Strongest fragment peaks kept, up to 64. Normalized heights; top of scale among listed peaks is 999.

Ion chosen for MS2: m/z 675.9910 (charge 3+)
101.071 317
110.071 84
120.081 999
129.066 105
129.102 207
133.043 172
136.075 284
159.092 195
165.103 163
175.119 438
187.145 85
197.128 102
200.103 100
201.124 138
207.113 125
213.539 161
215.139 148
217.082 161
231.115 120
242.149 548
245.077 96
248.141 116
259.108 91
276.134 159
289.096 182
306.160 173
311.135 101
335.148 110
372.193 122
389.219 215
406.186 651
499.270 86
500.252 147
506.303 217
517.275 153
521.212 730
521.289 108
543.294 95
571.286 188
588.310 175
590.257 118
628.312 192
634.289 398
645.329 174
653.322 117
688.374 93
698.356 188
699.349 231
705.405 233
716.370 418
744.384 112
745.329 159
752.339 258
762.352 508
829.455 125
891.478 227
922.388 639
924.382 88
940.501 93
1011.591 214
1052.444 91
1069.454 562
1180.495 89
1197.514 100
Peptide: QFLQAGALQFC[Carbamidomethyl]QIDAC[Carbamidomethyl]R (secure)
Molecular formula: C87H136N26O26S2; Theoretical neutral mass: 2024.9561 Da; Neutral mass: 2024.951 Da
Explained peaks:
101.071 317 a1+
110.071 84 none
120.081 999 imm. F
129.066 105 int AG
129.102 207 none
133.043 172 imm. C(cam)
136.075 284 none
159.092 195 none
165.103 163 none
175.119 438 y1+
187.145 85 none
197.128 102 none
200.103 100 int QA
201.124 138 none
207.113 125 none
213.539 161 none
215.139 148 none
217.082 161 none
231.115 120 none
242.149 548 int LQ
245.077 96 none
248.141 116 a2+
259.108 91 b2-NH3+
276.134 159 b2+
289.096 182 int C[Carbamidomethyl]Q
306.160 173 none
311.135 101 none
335.148 110 y2+
372.193 122 b3-NH3+
389.219 215 b3+
406.186 651 y3+
499.270 86 b4-H2O+
500.252 147 b4-NH3+
506.303 217 none
517.275 153 b4+
521.212 730 y4+
521.289 108 none
543.294 95 none
571.286 188 b5-NH3+
588.310 175 b5+
590.257 118 y9-H2O++
628.312 192 b6-NH3+
634.289 398 y5+
645.329 174 b6+
653.322 117 none
688.374 93 a7+
698.356 188 b7-H2O+
699.349 231 b7-NH3+
705.405 233 none
716.370 418 b7+
744.384 112 none
745.329 159 y6-NH3+
752.339 258 none
762.352 508 y6+
829.455 125 b8+
891.478 227 none
922.388 639 y7+
924.382 88 none
940.501 93 none
1011.591 214 none
1052.444 91 none
1069.454 562 y8+
1180.495 89 y9-NH3+
1197.514 100 y9+

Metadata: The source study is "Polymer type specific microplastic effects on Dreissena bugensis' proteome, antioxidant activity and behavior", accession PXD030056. The sample originates from Dreissena rostriformis bugensis. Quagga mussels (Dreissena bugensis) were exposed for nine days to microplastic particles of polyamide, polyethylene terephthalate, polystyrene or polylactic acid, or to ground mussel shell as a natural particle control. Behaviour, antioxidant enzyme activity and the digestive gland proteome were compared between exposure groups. The sample: material: digestive gland. The protease used was trypsin. For these measurements the instrument was Q Exactive HF-X.